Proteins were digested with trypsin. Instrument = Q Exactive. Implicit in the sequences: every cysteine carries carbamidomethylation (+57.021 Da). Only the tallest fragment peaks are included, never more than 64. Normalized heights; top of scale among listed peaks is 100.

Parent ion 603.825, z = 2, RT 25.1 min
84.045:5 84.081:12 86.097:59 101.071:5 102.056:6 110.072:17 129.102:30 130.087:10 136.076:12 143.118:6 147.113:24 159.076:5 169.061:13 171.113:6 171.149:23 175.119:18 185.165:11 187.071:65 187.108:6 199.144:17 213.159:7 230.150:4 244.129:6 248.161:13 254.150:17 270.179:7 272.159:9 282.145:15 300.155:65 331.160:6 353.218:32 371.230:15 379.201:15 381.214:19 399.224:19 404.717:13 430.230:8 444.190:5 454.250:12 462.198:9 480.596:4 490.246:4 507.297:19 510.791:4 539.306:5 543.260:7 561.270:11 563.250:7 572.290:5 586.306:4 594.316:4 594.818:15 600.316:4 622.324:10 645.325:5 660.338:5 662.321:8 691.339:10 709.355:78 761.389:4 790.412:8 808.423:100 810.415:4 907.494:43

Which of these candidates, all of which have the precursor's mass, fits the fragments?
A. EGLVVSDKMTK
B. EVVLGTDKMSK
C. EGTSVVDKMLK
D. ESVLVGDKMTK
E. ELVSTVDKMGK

It is A, EGLVVSDKMTK. The b and y ion matches total 15 for A, 3 for B, 4 for C, 6 for D and 2 for E.

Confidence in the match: 99%
Explained peaks: imm E-H2O (84.045), imm K-NH3 (84.081), imm L/I (86.097), a1 (102.056), y1-H2O (129.102), y1-NH3 (130.087), internal GL-CO (143.118), y1 (147.113), a2 (159.076), b2-H2O (169.061), internal GL (171.113), internal VV-CO (171.149), internal LV-CO (185.165), b2 (187.071), internal VS (187.108), internal VV (199.144), internal LV (213.159), y2-H2O (230.150), internal DK (244.129), y2 (248.161), internal GLV (270.179), a3 (272.159), b3-H2O (282.145), b3 (300.155), internal SDK (331.160), a4 (371.230), y3 (379.201), b4-H2O (381.214), b4 (399.224), y7²⁺ (404.717), internal VSDK (430.230), y8²⁺ (454.250), internal SDKM (462.198), y4 (507.297), y9²⁺ (510.791), y10²⁺ (539.306), p-H2O²⁺ (594.818), y5 (622.324), y6-H2O (691.339), y6 (709.355), y7-H2O (790.412), y7 (808.423), y8 (907.494)